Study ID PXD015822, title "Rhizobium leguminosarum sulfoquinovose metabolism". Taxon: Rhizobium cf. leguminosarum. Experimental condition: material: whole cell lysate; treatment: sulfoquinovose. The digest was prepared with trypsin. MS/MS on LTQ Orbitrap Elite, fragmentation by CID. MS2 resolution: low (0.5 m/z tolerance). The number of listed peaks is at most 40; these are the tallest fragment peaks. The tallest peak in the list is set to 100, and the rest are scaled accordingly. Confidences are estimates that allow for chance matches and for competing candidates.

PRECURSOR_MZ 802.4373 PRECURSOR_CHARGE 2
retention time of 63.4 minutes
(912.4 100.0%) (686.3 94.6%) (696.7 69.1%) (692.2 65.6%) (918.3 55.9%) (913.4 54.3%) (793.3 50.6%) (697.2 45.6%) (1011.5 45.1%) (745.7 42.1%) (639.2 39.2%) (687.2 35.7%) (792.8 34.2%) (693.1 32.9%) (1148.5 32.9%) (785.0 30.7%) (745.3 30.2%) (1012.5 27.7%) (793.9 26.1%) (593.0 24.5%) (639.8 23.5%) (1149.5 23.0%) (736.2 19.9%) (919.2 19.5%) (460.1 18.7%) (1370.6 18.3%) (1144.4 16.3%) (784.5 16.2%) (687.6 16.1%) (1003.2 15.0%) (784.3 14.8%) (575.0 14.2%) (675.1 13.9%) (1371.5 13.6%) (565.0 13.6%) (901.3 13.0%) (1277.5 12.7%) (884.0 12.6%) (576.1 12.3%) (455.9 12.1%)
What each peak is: 460.1 -> y(4), 686.3 -> y(6), 912.4 -> y(8), 1011.5 -> y(9), 1148.5 -> y(10), 1277.5 -> y(11), 639.2 -> y(11)^2, 696.7 -> y(12)^2, 745.7 -> y(13)^2, 455.9 -> b(4), 593.0 -> b(5), 692.2 -> b(6), 918.3 -> b(8), 1144.4 -> b(10), 1370.6 -> b(12), 675.1 -> b(6)-17, 901.3 -> b(8)-17, 565.0 -> a(5), 575.0 -> b(5)-18 or y(10)^2, 793.3 -> prec-18^2, 687.2 -> y(6) isotope, 693.1 -> b(6) isotope, 913.4 -> y(8) isotope, 919.2 -> b(8) isotope, 1012.5 -> y(9) isotope, 1149.5 -> y(10) isotope, 1371.5 -> b(12) isotope
Candidate: NPDEHVILPEIISK (99%)
Modified residues: none | Formula: C72H118N18O23 | Bonds covered: 9 of 13 | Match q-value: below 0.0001 | Residues whose order the peaks leave open: P9-E10, S13-K14